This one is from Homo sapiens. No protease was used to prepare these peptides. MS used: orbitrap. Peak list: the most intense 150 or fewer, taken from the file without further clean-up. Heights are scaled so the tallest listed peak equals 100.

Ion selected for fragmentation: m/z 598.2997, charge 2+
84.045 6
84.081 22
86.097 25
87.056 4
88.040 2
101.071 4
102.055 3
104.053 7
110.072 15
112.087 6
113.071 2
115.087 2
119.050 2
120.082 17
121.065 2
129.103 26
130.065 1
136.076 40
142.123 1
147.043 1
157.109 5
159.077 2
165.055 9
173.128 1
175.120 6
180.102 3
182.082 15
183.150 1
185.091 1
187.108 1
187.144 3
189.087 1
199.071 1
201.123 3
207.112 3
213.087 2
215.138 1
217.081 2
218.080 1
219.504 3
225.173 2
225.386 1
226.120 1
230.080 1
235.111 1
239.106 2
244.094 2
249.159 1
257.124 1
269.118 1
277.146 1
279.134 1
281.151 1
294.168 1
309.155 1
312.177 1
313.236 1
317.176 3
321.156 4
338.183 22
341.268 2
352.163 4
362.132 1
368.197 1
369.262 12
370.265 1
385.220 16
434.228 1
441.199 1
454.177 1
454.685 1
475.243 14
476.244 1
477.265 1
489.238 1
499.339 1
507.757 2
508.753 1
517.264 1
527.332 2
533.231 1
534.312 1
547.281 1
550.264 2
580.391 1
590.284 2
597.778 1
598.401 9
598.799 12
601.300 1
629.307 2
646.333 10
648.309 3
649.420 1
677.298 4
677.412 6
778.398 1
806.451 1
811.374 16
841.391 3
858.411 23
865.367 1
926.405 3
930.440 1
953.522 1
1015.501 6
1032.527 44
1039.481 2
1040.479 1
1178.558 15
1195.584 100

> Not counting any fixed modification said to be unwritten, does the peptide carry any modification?
No, none to report.

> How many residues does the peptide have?
Number of residues: 9.

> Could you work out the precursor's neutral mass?
Neutral mass = 2 × (m/z − 1.00728) = 1194.585 Da.

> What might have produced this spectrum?
RLDFNPDRY
Reliability: confident

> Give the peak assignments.
y1 = 182.082, y2 = 338.183, y4 = 550.264, y6 = 811.374, y7 = 926.405, y8 = 1039.481, b3 = 385.220, b5 = 646.333, b7 = 858.411, b8++ = 507.757, y2-NH3 = 321.156, y4-NH3 = 533.231, b3-NH3 = 368.197, b5-NH3 = 629.307, b7-NH3 = 841.391, precursor = 1195.584, imm. L/I = 86.097, imm. N = 87.056, imm. D = 88.040, imm. R-NH3 = 112.087, imm. F = 120.082, imm. Y = 136.076, y8 M+1 = 1040.479

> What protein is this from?
Lanosterol 14-alpha demethylase (CYP51A1, Q16850), residues 424 to 432.